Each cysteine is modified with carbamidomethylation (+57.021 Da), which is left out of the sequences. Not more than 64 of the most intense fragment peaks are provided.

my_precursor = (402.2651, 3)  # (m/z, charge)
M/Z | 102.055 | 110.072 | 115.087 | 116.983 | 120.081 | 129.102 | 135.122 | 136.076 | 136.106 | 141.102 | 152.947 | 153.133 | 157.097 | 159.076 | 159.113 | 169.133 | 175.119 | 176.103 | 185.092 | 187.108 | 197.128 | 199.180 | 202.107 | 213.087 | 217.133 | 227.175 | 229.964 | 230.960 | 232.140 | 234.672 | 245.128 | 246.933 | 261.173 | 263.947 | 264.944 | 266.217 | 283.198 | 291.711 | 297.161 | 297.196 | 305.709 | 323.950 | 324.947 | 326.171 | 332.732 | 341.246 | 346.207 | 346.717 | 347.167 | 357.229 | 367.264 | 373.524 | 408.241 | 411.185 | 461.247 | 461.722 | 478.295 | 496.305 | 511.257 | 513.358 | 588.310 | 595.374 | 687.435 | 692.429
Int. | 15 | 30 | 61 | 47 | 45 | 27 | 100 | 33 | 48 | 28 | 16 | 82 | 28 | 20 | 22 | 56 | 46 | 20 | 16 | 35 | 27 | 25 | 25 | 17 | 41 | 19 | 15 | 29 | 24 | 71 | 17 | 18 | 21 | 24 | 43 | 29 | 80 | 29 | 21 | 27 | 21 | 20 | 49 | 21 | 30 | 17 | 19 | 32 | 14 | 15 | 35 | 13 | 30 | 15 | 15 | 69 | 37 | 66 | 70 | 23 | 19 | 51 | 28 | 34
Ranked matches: {"K[Label:13C(6)]K[Label:13C(6)]PFPVETLK[Label:13C(6)]": "high"}
Chemical formula: C39[13C]18H95N13O14; Calculated monoisotopic mass: 1203.7725 Da; Bonds covered: 7 of 9; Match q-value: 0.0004; Species: Mus musculus; Order not shown by the fragments: P3-F4
Ion assignments: 102.055 [immonium E]; 120.081 [immonium F]; 135.122 [b(2)++]; 136.106 [y(1)-NH3]; 153.133 [y(1)]; 266.217 [y(2)]; 297.196 [b(5)-NH3++]; 305.709 [b(5)++]; 326.171 [internal-PVE]; 346.717 [y(6)++]; 367.264 [y(3)]; 478.295 [y(4)-H2O]; 496.305 [y(4)]; 513.358 [b(4)]; 595.374 [y(5)]; 692.429 [y(6)]

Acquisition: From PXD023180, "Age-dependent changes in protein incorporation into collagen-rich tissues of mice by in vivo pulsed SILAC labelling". Sample organism: Mus musculus. Sample conditions: treatment: pulsed SILAC heavy lysine diet. Digestion: trypsin. Precursors were fragmented using HCD.